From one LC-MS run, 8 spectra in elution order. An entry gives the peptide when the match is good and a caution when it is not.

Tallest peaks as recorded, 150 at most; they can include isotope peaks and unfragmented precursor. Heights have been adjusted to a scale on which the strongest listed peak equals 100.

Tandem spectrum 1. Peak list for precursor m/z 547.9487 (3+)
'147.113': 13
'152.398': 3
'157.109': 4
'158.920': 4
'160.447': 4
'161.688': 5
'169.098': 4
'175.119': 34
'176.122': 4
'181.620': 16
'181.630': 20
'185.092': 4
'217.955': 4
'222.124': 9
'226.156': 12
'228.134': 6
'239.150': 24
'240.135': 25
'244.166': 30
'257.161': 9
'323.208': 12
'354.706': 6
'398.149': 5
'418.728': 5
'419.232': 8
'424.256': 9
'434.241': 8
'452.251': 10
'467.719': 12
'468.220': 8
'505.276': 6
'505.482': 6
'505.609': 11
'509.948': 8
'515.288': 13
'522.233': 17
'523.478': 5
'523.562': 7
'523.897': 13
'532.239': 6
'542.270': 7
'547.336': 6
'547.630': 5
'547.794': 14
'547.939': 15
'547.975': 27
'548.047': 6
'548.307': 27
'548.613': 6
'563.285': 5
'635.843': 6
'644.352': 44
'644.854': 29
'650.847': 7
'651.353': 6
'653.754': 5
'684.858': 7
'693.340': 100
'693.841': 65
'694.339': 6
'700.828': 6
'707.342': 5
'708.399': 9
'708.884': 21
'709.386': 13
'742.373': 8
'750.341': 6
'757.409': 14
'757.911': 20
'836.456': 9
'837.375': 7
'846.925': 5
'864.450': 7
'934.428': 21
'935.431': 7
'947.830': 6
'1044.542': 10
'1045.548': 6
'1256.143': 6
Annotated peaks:
147.113 → y1
244.166 → y2
522.233 → y4
750.341 → y6
837.375 → y7
934.428 → y8
467.719 → y8²⁺
532.239 → y9²⁺
693.340 → y12²⁺
257.161 → b2
708.399 → b6
354.706 → b6²⁺
226.156 → y2-H2O
424.256 → y4-H3PO4
836.456 → y8-H3PO4
418.728 → y8-H3PO4²⁺
644.352 → y12-H3PO4²⁺
239.150 → b2-H2O
240.135 → b2-NH3
169.098 → b3-NH3²⁺
434.241 → b4-NH3
650.847 → b12-H3PO4²⁺
515.288 → precursor-H3PO4³⁺
542.270 → precursor-NH3³⁺
185.092 → int PS
323.208 → int PPK
452.251 → int PPKE
468.220 → y8²⁺ M+1
644.854 → y12-H3PO4²⁺ M+1
651.353 → b12-H3PO4²⁺ M+1
693.841 → y12²⁺ M+1
694.339 → y12²⁺ M+2
935.431 → y8 M+1
Best match: KQPPKEPSEVPT[+79.9663]PK
ID confidence: secure
Formula: C70H117N18O25P | Precursor mass error: +4.1 ppm | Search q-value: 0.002 | Organism: Cricetulus griseus

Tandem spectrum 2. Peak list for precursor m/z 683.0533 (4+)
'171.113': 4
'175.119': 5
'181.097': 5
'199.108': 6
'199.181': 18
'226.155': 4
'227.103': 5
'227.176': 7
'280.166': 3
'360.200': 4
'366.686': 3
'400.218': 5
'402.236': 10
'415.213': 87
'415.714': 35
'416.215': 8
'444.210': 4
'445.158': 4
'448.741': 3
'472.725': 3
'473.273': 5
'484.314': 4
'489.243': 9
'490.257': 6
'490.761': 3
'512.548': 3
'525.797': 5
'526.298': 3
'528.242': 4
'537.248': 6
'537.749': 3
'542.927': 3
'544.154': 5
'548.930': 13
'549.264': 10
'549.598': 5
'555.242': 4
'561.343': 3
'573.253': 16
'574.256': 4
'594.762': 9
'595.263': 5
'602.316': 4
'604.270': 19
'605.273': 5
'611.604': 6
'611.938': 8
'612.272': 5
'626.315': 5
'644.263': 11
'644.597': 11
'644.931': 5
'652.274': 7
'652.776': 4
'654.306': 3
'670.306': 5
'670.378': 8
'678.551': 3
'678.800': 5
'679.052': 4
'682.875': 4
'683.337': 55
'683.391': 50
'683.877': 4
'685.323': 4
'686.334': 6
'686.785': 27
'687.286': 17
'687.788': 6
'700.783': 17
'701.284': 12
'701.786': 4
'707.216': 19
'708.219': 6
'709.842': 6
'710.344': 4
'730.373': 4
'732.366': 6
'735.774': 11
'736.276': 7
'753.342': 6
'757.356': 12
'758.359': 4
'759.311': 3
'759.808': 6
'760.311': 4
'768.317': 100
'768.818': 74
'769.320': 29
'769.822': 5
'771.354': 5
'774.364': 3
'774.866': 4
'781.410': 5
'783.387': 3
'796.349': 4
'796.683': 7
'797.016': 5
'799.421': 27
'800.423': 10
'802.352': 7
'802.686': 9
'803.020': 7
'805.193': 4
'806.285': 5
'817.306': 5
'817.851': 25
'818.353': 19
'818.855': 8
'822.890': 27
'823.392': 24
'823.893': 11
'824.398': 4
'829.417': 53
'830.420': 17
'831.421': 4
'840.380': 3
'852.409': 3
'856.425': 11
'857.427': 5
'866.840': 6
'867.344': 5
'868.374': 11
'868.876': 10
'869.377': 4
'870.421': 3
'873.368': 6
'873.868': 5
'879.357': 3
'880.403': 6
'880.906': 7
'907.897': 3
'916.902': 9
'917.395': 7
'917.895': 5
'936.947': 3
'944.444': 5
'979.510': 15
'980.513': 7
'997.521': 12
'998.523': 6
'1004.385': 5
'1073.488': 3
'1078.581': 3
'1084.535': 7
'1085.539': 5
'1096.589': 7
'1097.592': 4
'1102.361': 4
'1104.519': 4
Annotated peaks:
175.119 → y1
360.200 → y3
489.243 → y4
604.270 → y5
732.366 → y6
366.686 → y6²⁺
829.417 → y7
415.213 → y7²⁺
944.444 → y8
472.725 → y8²⁺
1073.488 → y9
537.248 → y9²⁺
594.762 → y10²⁺
652.274 → y11²⁺
735.774 → y12²⁺
817.306 → y13²⁺
866.840 → y14²⁺
644.263 → y16³⁺
227.176 → b2
484.314 → b4
670.378 → b6
799.421 → b7
400.218 → b7²⁺
448.741 → b8²⁺
997.521 → b9
1096.589 → b10
528.242 → y9-H2O²⁺
686.785 → y12-H3PO4²⁺
768.317 → y13-H3PO4²⁺
817.851 → y14-H3PO4²⁺
868.374 → y15-H3PO4²⁺
916.902 → y16-H3PO4²⁺
781.410 → b7-H2O
979.510 → b9-H2O
490.257 → b9-H2O²⁺
1078.581 → b10-H2O
199.181 → a2
678.551 → precursor-H2O⁴⁺
678.800 → precursor-NH3⁴⁺
171.113 → int PT-CO
181.097 → int PT-H2O
199.108 → int PT
226.155 → int PK
227.103 → int EP
444.210 → int KEGE
445.158 → int EGEE
415.714 → y7²⁺ M+1
416.215 → y7²⁺ M+2
490.761 → b9-H2O²⁺ M+1
537.749 → y9²⁺ M+1
595.263 → y10²⁺ M+1
605.273 → y5 M+1
644.597 → y16³⁺ M+1
644.931 → y16³⁺ M+2
652.776 → y11²⁺ M+1
679.052 → precursor-NH3⁴⁺ M+1
687.286 → y12-H3PO4²⁺ M+1
687.788 → y12-H3PO4²⁺ M+2
736.276 → y12²⁺ M+1
768.818 → y13-H3PO4²⁺ M+1
769.320 → y13-H3PO4²⁺ M+2
769.822 → y13-H3PO4²⁺ M+3
800.423 → b7 M+1
818.353 → y14-H3PO4²⁺ M+1
818.855 → y14-H3PO4²⁺ M+2
830.420 → y7 M+1
831.421 → y7 M+2
867.344 → y14²⁺ M+1
868.876 → y15-H3PO4²⁺ M+1
869.377 → y15-H3PO4²⁺ M+2
980.513 → b9-H2O M+1
998.523 → b9 M+1
1097.592 → b10 M+1
Best match: LLKEGEEPTVYS[+79.9663]DDEDPKDENAR
ID confidence: secure
Formula: C111H174N29O49P | Precursor mass error: +3.2 ppm | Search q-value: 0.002 | Organism: Cricetulus griseus

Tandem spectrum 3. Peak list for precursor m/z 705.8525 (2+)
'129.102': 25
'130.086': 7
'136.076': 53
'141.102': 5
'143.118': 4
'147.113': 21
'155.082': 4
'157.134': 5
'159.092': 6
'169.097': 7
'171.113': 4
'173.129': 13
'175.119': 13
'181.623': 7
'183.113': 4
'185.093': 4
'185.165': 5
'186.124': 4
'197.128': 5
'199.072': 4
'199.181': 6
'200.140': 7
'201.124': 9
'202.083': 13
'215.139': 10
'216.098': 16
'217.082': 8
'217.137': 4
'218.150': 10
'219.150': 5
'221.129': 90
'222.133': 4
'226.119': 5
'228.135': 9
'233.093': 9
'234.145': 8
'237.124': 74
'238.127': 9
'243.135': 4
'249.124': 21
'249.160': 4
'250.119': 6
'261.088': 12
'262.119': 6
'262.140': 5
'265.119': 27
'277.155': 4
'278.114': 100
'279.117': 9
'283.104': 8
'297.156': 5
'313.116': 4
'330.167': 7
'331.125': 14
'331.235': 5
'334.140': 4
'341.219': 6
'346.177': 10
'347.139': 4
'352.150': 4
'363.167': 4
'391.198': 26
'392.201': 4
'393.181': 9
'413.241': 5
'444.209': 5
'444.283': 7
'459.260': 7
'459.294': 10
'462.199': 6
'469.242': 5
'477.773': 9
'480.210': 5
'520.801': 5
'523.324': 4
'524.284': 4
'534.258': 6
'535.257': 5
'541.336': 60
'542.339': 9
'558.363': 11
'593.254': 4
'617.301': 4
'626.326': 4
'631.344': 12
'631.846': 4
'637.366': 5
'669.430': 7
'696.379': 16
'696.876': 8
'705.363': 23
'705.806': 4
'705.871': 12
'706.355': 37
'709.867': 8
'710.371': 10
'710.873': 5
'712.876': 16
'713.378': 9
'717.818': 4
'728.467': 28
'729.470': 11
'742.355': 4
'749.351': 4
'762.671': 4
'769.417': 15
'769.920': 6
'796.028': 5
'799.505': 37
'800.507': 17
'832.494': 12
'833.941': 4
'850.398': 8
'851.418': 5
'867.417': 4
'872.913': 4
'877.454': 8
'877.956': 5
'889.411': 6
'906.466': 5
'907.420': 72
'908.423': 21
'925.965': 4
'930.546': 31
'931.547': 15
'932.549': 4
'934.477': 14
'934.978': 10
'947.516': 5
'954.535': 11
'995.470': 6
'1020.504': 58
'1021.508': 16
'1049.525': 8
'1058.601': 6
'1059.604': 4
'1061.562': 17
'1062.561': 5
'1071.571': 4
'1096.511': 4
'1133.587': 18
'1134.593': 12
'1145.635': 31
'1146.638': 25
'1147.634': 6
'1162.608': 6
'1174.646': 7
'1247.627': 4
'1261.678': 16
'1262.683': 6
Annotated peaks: nothing assigned
Best match: none found

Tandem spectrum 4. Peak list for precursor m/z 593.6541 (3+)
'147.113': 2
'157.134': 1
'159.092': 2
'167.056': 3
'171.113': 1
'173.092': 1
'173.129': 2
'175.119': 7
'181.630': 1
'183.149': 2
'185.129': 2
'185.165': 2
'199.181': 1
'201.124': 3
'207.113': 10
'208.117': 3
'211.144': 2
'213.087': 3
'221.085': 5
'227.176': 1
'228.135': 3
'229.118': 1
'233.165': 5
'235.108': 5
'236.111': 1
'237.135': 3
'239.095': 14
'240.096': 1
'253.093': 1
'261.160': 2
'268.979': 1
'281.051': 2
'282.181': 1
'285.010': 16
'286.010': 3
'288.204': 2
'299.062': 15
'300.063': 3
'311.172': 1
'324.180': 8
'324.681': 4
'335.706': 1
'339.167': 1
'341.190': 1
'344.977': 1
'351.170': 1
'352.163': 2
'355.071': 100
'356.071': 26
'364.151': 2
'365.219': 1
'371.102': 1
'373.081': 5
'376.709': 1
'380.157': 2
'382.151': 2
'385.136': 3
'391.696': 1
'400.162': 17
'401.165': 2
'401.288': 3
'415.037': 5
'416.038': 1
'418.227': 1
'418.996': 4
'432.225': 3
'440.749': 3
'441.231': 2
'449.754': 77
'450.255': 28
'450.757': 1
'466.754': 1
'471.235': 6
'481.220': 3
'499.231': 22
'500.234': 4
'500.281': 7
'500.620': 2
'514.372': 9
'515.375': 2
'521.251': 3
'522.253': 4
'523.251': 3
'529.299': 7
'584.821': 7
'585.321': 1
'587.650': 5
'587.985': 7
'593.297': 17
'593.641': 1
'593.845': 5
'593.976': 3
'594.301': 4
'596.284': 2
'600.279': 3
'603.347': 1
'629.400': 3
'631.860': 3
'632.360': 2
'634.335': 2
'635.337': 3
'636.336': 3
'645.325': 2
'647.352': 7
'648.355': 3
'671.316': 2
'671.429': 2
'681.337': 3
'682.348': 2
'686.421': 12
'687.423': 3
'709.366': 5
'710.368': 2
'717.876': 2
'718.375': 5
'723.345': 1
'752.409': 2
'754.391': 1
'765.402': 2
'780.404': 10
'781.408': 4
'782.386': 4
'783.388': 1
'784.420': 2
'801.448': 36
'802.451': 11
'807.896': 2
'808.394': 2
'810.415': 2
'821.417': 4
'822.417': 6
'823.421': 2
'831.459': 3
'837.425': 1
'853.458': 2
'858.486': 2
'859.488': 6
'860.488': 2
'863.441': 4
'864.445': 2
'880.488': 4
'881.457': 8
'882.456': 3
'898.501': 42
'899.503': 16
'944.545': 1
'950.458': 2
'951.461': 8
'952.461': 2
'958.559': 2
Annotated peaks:
175.119 → y1
288.204 → y2
401.288 → y3
514.372 → y4
629.400 → y5
686.421 → y6
801.448 → y7
898.501 → y8
449.754 → y8²⁺
500.281 → y9²⁺
400.162 → b3
499.231 → b4
596.284 → b5
709.366 → b6
780.404 → b7
881.457 → b8
441.231 → b8²⁺
784.420 → y7-NH3
880.488 → y8-H2O
440.749 → y8-H2O²⁺
631.860 → y12-H2O²⁺
382.151 → b3-H2O
481.220 → b4-H2O
863.441 → b8-H2O
432.225 → b8-H2O²⁺
235.108 → a2
471.235 → a4
752.409 → a7
853.458 → a8
587.650 → precursor-H2O³⁺
157.134 → int LA-CO
173.092 → int AT
183.149 → int PL-CO
185.129 → int LA
199.181 → int IL-CO
201.124 → int DI-CO
211.144 → int PL
213.087 → int PN[+0.9840]
227.176 → int IL
229.118 → int DI
237.135 → int HV
253.093 → int DH
282.181 → int PLA
352.163 → int DHV
385.136 → int PN[+0.9840]GD
401.165 → int N[+0.9840]GDI
236.111 → a2 M+1
450.255 → y8²⁺ M+1
450.757 → y8²⁺ M+2
500.234 → b4 M+1
515.375 → y4 M+1
587.985 → precursor-H2O³⁺ M+1
632.360 → y12-H2O²⁺ M+1
687.423 → y6 M+1
710.368 → b6 M+1
781.408 → b7 M+1
802.451 → y7 M+1
864.445 → b8-H2O M+1
882.456 → b8 M+1
899.503 → y8 M+1
Best match: FDHVPLATPN[+0.9840]GDILIR
ID confidence: secure
Formula: C81H127N21O24 | Precursor mass error: +2.4 ppm | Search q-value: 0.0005

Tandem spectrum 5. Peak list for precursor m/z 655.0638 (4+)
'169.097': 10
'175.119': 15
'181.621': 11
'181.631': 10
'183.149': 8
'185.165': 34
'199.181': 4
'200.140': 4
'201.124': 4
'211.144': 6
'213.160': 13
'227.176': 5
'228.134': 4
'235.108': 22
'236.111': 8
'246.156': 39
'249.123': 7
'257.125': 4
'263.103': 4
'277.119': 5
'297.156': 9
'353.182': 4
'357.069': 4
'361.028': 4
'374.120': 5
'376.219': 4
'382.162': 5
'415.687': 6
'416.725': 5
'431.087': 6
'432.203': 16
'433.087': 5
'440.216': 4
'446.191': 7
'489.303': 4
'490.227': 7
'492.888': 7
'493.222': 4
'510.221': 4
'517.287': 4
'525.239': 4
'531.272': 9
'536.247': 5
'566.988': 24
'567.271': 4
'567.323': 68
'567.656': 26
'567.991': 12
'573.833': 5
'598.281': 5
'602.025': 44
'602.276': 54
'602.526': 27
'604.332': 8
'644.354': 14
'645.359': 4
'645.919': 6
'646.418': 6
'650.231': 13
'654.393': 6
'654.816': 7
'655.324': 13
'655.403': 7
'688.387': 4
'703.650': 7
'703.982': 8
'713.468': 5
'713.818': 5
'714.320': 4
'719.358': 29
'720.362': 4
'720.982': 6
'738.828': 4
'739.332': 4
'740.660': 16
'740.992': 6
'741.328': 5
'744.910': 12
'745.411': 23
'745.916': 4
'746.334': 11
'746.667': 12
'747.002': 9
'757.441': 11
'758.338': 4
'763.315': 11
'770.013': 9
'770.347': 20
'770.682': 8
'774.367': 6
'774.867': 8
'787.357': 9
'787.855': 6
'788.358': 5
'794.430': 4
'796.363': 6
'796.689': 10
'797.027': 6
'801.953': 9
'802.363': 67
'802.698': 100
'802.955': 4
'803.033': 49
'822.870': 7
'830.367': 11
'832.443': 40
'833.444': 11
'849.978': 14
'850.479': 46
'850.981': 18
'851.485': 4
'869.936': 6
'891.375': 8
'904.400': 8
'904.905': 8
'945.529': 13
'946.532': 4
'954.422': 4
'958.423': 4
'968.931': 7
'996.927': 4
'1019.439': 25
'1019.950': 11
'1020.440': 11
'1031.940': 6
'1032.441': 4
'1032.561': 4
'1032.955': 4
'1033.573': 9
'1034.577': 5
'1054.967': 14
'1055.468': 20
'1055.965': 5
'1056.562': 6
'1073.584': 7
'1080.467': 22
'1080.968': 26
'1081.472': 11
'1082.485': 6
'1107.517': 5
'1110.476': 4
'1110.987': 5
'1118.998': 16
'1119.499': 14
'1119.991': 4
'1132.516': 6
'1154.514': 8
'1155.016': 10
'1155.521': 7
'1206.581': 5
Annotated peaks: nothing assigned
Best match: not identified

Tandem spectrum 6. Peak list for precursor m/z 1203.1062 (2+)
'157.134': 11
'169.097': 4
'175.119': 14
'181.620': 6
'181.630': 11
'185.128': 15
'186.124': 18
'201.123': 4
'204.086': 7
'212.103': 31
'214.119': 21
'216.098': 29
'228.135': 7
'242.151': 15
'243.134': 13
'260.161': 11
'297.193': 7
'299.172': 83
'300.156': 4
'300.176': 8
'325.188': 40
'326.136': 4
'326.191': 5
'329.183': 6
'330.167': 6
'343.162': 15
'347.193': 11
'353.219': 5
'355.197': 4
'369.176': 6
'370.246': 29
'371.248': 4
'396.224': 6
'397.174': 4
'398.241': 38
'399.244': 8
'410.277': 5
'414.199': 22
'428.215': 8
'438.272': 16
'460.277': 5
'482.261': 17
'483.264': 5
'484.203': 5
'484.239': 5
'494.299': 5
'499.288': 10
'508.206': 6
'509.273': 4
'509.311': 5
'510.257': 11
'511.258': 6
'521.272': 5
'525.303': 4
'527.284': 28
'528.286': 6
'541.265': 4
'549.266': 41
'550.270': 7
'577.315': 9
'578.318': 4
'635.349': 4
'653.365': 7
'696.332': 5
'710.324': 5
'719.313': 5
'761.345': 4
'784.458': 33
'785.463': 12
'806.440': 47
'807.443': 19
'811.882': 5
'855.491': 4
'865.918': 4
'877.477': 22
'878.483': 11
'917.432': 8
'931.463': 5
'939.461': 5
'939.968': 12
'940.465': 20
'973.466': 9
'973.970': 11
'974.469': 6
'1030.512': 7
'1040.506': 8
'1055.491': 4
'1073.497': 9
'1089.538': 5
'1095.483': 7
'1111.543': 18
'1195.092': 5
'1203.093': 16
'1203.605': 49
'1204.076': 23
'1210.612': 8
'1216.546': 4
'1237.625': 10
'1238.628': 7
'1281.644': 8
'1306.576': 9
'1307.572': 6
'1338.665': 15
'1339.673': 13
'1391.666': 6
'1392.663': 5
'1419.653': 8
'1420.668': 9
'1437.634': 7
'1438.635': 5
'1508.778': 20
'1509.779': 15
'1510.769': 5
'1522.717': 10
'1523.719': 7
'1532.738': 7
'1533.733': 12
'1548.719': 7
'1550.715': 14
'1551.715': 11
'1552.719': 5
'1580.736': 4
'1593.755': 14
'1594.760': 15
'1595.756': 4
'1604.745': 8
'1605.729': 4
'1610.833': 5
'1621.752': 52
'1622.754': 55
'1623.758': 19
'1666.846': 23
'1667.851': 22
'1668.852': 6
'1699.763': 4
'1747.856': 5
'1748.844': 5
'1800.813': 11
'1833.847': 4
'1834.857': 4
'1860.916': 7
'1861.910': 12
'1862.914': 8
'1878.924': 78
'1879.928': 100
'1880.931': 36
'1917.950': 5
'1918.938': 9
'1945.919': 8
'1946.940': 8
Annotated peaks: nothing assigned
Best match: no confident match

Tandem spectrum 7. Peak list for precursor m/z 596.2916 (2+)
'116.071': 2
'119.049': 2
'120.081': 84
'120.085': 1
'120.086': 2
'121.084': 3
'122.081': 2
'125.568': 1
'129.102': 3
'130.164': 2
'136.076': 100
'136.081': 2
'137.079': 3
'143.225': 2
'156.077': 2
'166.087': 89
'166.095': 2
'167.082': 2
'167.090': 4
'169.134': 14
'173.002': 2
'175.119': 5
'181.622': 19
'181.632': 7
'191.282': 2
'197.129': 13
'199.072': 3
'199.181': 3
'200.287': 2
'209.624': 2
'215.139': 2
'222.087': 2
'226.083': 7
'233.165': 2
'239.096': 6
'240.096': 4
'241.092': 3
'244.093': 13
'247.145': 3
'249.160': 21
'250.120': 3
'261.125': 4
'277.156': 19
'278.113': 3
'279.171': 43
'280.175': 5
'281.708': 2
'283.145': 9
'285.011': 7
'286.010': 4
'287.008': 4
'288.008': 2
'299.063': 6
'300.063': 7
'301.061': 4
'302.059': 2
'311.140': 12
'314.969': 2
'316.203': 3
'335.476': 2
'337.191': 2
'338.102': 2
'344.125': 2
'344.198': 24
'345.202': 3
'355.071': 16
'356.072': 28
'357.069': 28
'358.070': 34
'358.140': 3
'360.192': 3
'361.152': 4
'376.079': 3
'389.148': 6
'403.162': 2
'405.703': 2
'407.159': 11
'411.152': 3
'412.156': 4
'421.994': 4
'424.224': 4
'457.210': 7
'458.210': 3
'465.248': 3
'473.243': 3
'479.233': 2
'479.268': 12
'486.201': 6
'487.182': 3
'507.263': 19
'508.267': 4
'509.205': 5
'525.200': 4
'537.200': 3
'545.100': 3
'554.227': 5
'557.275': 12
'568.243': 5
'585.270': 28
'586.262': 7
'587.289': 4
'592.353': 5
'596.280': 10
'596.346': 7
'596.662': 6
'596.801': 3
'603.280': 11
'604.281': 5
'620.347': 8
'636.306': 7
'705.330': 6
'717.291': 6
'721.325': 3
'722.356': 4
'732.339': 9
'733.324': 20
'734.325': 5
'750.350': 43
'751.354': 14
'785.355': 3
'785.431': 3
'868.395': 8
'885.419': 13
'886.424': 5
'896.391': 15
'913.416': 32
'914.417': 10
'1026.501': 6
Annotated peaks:
166.087 → y1
279.171 → y2
785.431 → y6
244.093 → b2
407.159 → b3
603.280 → b5
750.350 → b6
913.416 → b7
1026.501 → b8
424.224 → y3-H2O
226.083 → b2-H2O
389.148 → b3-H2O
486.201 → b4-H2O
487.182 → b4-NH3
585.270 → b5-H2O
586.262 → b5-NH3
732.339 → b6-H2O
733.324 → b6-NH3
896.391 → b7-NH3
722.356 → a6
885.419 → a7
587.289 → precursor-H2O²⁺
169.134 → int PV-CO
197.129 → int PV
247.145 → int VF
249.160 → int YL-CO
250.120 → int NY-CO
261.125 → int YP
277.156 → int YL
278.113 → int NY
283.145 → int FY-CO
311.140 → int FY
344.198 → int PVF
360.192 → int YPV
507.263 → int YPVF
620.347 → int PVFYL
120.081 → immonium F
136.076 → immonium Y
121.084 → immonium F M+1
137.079 → immonium Y M+1
167.090 → y1 M+1
280.175 → y2 M+1
345.202 → int PVF M+1
508.267 → int YPVF M+1
604.281 → b5 M+1
734.325 → b6-NH3 M+1
751.354 → b6 M+1
886.424 → a7 M+1
914.417 → b7 M+1
Best match: ENYPVFYLF
ID confidence: secure
Formula: C61H78N10O15 | Precursor mass error: +3.2 ppm | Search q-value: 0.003 | Organism: Cricetulus griseus | Specificity: one end was not made by the enzyme

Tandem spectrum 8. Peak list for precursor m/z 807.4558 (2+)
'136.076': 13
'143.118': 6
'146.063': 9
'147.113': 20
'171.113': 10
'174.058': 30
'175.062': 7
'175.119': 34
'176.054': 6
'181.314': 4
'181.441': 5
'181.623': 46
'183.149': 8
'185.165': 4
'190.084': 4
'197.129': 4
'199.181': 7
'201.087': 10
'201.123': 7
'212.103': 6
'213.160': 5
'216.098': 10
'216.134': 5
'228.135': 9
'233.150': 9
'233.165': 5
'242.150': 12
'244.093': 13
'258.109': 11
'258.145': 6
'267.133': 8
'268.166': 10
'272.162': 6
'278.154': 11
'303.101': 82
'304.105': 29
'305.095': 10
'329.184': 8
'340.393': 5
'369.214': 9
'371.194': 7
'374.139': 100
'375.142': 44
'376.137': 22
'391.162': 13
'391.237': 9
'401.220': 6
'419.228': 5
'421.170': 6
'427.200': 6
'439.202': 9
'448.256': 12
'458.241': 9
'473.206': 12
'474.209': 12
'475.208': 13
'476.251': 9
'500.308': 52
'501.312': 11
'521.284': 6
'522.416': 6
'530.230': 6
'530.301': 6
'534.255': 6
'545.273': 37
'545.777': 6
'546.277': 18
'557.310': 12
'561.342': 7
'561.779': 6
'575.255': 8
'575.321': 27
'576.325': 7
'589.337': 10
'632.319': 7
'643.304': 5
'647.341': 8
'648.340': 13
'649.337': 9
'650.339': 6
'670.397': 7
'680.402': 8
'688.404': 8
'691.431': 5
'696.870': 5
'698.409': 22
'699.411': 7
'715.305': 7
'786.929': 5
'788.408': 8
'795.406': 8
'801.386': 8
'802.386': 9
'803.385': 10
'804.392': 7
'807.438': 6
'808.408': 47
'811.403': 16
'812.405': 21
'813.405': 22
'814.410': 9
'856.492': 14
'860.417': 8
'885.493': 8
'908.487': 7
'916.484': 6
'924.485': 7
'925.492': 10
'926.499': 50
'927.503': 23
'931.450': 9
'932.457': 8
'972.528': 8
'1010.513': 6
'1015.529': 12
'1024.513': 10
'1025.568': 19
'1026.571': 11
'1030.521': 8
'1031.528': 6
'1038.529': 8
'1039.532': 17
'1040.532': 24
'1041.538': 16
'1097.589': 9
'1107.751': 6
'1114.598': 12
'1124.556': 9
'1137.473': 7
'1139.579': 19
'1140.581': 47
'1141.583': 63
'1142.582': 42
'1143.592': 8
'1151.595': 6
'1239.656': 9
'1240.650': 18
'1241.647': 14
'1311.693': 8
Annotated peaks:
233.150 → y2
500.308 → y5
698.409 → y7
926.499 → y9
1025.568 → y10
171.113 → b2
258.145 → b3
329.184 → b4
476.251 → b5
589.337 → b6
688.404 → b7
1114.598 → b11
680.402 → y7-H2O
908.487 → y9-H2O
458.241 → b5-H2O
670.397 → b7-H2O
143.118 → a2
448.256 → a5
561.342 → a6
501.312 → y5 M+1
699.411 → y7 M+1
927.503 → y9 M+1
1026.571 → y10 M+1
Best match: GISAFLVPMPTPGLTL
ID confidence: secure
Formula: C76H124N16O20S | Precursor mass error: +4.5 ppm | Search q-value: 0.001 | Organism: Cricetulus griseus | Specificity: one end was not made by the enzyme

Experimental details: The sample was obtained from Cricetulus griseus. Cells treated briefly with cycloheximide, pelleted, RIPA lysis with sonication, semi-automated SP3 tryptic digestion; nano-LC C18 (50 cm PepMap) 140 min gradient, Orbitrap Eclipse positive-mode DDA with HCD, Orbitrap MS2. The peptides come from proteins digested with trypsin. For these measurements the instrument was Orbitrap Eclipse and fragmentation was done by HCD.